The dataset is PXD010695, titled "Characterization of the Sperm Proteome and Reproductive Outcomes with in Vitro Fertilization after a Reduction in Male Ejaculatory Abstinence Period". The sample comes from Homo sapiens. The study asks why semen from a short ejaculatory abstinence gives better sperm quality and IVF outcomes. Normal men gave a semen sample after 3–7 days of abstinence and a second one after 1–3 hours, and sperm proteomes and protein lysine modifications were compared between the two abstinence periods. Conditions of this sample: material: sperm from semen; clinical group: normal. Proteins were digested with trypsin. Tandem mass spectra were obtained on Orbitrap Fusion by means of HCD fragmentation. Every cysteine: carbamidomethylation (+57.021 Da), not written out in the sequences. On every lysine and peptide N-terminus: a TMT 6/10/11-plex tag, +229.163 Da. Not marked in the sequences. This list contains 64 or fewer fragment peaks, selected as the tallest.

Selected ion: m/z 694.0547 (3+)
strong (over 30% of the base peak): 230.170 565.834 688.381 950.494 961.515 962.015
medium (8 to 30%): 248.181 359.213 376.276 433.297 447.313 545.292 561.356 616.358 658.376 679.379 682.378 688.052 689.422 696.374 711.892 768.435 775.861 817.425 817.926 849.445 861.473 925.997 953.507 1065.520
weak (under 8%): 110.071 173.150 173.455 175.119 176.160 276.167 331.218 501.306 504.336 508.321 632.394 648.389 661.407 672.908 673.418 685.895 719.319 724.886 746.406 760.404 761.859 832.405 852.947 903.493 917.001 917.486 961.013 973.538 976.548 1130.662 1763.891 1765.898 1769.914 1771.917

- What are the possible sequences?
  #1 EWLKDTCGANAK | 99%

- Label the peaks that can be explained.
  [(230.170, "cleaved tag"), (331.218, "a1"), (359.213, "b1"), (376.276, "y1"), (447.313, "y2"), (508.321, "b4(2+)"), (545.292, "b2"), (561.356, "y3"), (565.834, "b5(2+)"), (616.358, "b6(2+)"), (632.394, "y4"), (658.376, "b3"), (688.052, "p-18(3+)"), (688.381, "p-17(3+)"), (696.374, "b7(2+)"), (711.892, "y9(2+)"), (724.886, "b8(2+)"), (760.404, "b9(2+)"), (768.435, "y10(2+)"), (817.425, "b10(2+)"), (817.926, "b10(2+) 13C"), (849.445, "y6"), (852.947, "b11(2+)"), (861.473, "y11(2+)"), (950.494, "y7"), (1065.520, "y8"), (1130.662, "b5")]

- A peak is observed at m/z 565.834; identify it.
  m/z 565.834 is due to b5(2+), that is, the first 5 residues (EWLKD), charge 2+.

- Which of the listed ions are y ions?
  y1, y2, y3, y4, y6, y7, y8, y9, y10 and y11.

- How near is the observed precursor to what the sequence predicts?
  The calculated m/z comes out at 694.0537, for an error of +1.5 ppm.